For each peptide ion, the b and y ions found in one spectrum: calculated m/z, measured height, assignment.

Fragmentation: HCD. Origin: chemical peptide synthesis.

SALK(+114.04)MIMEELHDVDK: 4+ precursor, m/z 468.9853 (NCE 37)
147.113 (539)[y1] 159.076 (629)[b2]
257.653 (50)[b4++] 262.140 (390)[y2]
272.160 (180)[b3] 307.151 (180)[y5++]
361.208 (310)[y3] 363.693 (150)[y6++]
428.214 (90)[y7++] 476.235 (629)[y4]
492.735 (170)[y8++] 514.298 (180)[b4]
558.255 (360)[y9++] 613.294 (999)[y5]
614.798 (100)[y10++] 645.339 (320)[b5]
726.378 (460)[y6] 855.421 (500)[y7]
984.463 (529)[y8] 1115.504 (410)[y9]
1228.588 (110)[y10]

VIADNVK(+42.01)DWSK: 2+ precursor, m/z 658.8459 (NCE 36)
147.113 (150)[y1] 213.160 (929)[b2]
234.145 (350)[y2] 284.197 (70)[b3]
399.224 (40)[b4] 420.224 (679)[y3]
513.267 (70)[b5] 535.251 (719)[y4]
612.335 (20)[b6] 705.357 (919)[y5]
804.425 (240)[y6] 918.468 (290)[y7]
1033.495 (350)[y8] 1104.532 (999)[y9]
1217.616 (60)[y10]

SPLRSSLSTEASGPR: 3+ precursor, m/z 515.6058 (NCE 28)
175.119 (30)[y1] 185.092 (50)[b2]
208.616 (40)[y4++] 244.135 (30)[y5++]
271.158 (10)[b5++] 272.172 (60)[y2]
314.674 (50)[b6++] 329.193 (260)[y3]
359.180 (80)[y7++] 371.216 (150)[b7++]
402.696 (20)[y8++] 414.732 (80)[b8++]
416.225 (679)[y4] 454.277 (40)[b4]
465.256 (30)[b9++] 487.262 (999)[y5]
529.777 (130)[b10++] 541.309 (30)[b5]
565.296 (50)[b11++] 608.812 (20)[b12++]
616.305 (490)[y6] 624.321 (30)[y12++]
628.341 (180)[b6] 680.863 (100)[y13++]
717.353 (270)[y7] 729.389 (40)[y14++]
741.425 (400)[b7] 804.385 (190)[y8]
828.457 (220)[b8] 929.505 (120)[b9]
1058.548 (60)[b10]

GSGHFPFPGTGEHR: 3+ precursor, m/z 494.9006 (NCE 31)
156.593 (20)[y2++] 175.119 (180)[y1]
249.625 (50)[y4++] 292.135 (100)[b6++]
300.148 (90)[y5++] 312.178 (330)[y2]
328.659 (10)[y6++] 339.141 (140)[b4]
365.669 (30)[b7++] 377.186 (699)[y7++]
414.195 (80)[b8++] 442.706 (20)[b9++]
450.720 (30)[y8++] 486.210 (480)[b5]
498.242 (390)[y4] 499.246 (80)[y9++]
583.262 (290)[b6] 599.290 (380)[y5]
641.310 (10)[y11++] 656.311 (939)[y6]
713.337 (30)[y13++] 730.331 (589)[b7]
753.364 (999)[y7] 884.405 (50)[b9]
900.432 (30)[y8] 997.485 (30)[y9]